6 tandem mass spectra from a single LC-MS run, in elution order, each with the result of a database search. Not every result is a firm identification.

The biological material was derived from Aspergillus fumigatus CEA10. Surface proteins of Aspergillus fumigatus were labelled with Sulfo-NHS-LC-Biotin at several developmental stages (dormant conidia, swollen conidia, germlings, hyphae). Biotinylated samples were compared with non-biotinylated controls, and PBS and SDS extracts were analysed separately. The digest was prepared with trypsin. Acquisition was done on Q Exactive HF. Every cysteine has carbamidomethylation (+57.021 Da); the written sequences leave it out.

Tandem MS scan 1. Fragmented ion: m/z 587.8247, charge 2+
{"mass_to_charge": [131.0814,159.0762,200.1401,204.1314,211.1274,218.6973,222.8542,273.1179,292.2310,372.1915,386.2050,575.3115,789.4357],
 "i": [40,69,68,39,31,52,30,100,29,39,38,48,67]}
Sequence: SANITISNAVGK
Conf.: high, 90%
Competing matches: none close
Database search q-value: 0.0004
Organism: Aspergillus fumigatus
Order taken from the database: S1-A2, T5-I6, S7-V10, G11-K12
Fragment annotation: 273.1179 = b3, 159.0762 = b2, 789.4357 = y8, 575.3115 = y6, 131.0814 = a2, 204.1314 = y2, 386.2050 = b4

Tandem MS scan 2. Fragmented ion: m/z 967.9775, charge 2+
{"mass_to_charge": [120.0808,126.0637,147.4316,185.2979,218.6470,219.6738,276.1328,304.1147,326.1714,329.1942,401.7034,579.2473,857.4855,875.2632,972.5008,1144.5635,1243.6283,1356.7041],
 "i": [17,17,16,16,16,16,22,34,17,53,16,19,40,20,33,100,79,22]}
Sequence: TSDFQIVGDDLTVTNPGR
Conf.: high, 90%
Competing matches: none close
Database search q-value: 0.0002
Organism: Aspergillus fumigatus
Order taken from the database: T1-D3, F4-Q5, G8-D10, L11-N15, P16-R18
Fragment annotation: 1144.5635 = y11, 1243.6283 = y12, 329.1942 = y3, 857.4855 = y8, 304.1147 = b3, 1356.7041 = y13, 276.1328 = internal FQ, 579.2473 = b5, 120.0808 = immonium F

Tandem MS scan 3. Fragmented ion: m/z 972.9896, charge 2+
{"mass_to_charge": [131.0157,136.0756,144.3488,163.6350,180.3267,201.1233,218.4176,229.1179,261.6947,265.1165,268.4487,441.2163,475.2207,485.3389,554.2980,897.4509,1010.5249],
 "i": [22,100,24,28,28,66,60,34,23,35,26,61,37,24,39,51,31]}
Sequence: EVYTSNLQLGGTQIMYK
Conf.: high, 90%
Competing matches: none close
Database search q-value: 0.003
Organism: Aspergillus fumigatus
Order taken from the database: E1-V2, Y3-Q8, G10-Q13, M15-K17
Fragment annotation: 136.0756 = immonium Y, 201.1233 = a2, 441.2163 = y3, 897.4509 = y8, 554.2980 = y4, 475.2207 = b4-H2O, 265.1165 = internal YT, 229.1179 = b2, 1010.5249 = y9

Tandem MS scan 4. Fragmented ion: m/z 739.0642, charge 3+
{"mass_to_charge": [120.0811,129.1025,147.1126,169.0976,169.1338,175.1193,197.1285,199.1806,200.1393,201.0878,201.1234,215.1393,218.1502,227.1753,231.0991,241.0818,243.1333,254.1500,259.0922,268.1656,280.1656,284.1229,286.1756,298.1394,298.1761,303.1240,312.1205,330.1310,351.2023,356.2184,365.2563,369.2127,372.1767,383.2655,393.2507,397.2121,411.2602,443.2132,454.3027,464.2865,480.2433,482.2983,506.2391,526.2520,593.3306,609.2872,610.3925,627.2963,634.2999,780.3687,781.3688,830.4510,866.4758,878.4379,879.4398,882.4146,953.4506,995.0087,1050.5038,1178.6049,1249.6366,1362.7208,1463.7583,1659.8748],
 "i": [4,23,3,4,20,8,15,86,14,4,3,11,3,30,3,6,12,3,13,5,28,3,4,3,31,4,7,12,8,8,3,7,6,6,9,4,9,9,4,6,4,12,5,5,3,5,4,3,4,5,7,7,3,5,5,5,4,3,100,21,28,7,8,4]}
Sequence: IIEEAPVTIAKPATFQAMER
Conf.: very high, 99%
Competing matches: none close
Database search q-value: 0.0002
Organism: Aspergillus fumigatus
Order taken from the database: E4-A5, P6-V7, A17-E19
Fragment annotation: 1050.5038 = y9, 199.1806 = a2, 298.1761 = internal PVT, 227.1753 = b2, 280.1656 = internal PVT-H2O, 1249.6366 = y11, 1178.6049 = y10, 169.1338 = internal PV-CO, 197.1285 = internal PV, 200.1393 = internal AK, 259.0922 = internal EE, 243.1333 = internal IE, 330.1310 = internal EEA, 482.2983 = internal PVTIA, 215.1393 = internal TI, 443.2132 = internal IEEA, 411.2602 = internal PVTI, 175.1193 = y1, 1463.7583 = y13, 356.2184 = b3, 830.4510 = y15^2+, 312.1205 = internal EEA-H2O, 781.3688 = y6, 369.2127 = internal APVT, 1362.7208 = y12, 241.0818 = internal EE-H2O, 372.1767 = internal IEE, 882.4146 = y7, 268.1656 = internal APV, 506.2391 = y4, 634.2999 = y5, 610.3925 = internal PVTIAK, 169.0976 = internal AP, 201.0878 = internal EA, 953.4506 = y8, 120.0811 = immonium F, 286.1756 = internal TIA, 995.0087 = y18^2+, 201.1234 = internal VT, 231.0991 = internal EE-CO, 298.1394 = internal EAP

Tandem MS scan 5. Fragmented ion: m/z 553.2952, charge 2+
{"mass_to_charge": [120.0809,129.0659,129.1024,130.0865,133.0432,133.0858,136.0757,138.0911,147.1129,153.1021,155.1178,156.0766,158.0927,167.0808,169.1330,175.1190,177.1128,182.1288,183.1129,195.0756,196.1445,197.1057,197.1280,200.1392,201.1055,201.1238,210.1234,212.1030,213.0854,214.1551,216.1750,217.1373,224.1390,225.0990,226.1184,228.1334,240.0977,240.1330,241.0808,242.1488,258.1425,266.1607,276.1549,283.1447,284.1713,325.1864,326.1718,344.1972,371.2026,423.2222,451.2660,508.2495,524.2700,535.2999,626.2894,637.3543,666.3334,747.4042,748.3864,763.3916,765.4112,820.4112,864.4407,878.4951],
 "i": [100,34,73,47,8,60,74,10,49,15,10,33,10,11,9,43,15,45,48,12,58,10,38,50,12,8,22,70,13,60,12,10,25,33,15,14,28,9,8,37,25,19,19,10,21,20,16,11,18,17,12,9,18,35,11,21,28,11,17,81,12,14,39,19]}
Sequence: QITPMGGFVR
Conf.: very high, 99%
Competing matches: none close
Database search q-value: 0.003
Organism: Aspergillus fumigatus
Order taken from the database: Q1-I2, G6-V9
Fragment annotation: 120.0809 = immonium F, 763.3916 = y7, 214.1551 = a2, 175.1190 = y1, 864.4407 = y8, 242.1488 = b2, 535.2999 = y5, 666.3334 = y6, 224.1390 = b2-H2O, 325.1864 = b3-H2O, 423.2222 = b4-NH3, 326.1718 = b3-NH3, 158.0927 = y1-NH3

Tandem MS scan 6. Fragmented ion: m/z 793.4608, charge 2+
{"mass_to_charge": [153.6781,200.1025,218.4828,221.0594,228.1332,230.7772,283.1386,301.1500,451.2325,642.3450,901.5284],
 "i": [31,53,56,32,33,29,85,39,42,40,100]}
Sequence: QATVSVVPSASSLVIK
Conf.: low, 60%
Competing matches: none close
Fragment annotation: 901.5284 = y9, 283.1386 = b3-H2O, 200.1025 = b2, 301.1500 = b3